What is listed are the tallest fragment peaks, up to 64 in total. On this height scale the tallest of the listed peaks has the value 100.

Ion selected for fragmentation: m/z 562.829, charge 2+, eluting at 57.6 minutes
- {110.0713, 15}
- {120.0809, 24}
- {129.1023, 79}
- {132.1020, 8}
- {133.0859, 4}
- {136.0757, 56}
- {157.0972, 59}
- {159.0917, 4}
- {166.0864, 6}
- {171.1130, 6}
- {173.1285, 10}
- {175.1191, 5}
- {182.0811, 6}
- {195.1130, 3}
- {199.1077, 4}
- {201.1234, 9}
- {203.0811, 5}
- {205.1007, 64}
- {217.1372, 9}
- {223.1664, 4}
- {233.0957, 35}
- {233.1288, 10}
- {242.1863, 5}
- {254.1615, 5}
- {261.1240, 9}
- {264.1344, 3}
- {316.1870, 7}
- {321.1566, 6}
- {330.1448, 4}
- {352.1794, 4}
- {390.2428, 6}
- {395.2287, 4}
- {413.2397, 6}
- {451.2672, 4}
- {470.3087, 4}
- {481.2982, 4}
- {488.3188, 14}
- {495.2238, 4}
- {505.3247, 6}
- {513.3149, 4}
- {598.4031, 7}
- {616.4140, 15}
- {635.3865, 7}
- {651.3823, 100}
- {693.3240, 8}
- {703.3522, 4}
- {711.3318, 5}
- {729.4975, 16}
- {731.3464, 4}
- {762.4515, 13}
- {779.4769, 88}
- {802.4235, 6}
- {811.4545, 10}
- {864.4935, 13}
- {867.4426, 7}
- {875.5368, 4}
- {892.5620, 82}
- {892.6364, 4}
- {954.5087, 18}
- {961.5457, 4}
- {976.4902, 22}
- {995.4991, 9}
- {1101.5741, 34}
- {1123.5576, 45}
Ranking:
1. TMLKSLLRY 0.99
Modifications: none; Elemental formula: C51H89N13O13S; Theoretical neutral mass: 1123.6424 Da; Protein match: Cytochrome P450 20A1 (CYP20A1, Q6UW02); Residues: 102-110; Residues the ladder does not order: T1-M2, S5-L6, L7-R8
Peak labels: 136.0757 = imm. Y | 173.1285 = internal SL-CO | 182.0811 = y1 | 201.1234 = internal SL | 205.1007 = a2 | 233.0957 = b2 | 242.1863 = internal LK | 321.1566 = y2-NH3 | 390.2428 = y6 2+ | 451.2672 = y3 | 470.3087 = internal SLLR | 651.3823 = y5 | 762.4515 = y6-NH3 | 779.4769 = y6 | 875.5368 = y7-NH3 | 892.5620 = y7

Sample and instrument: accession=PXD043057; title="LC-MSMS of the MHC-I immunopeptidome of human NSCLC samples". organism=Homo sapiens. No protease step here; the peptides were measured undigested. Note that the instrument was orbitrap.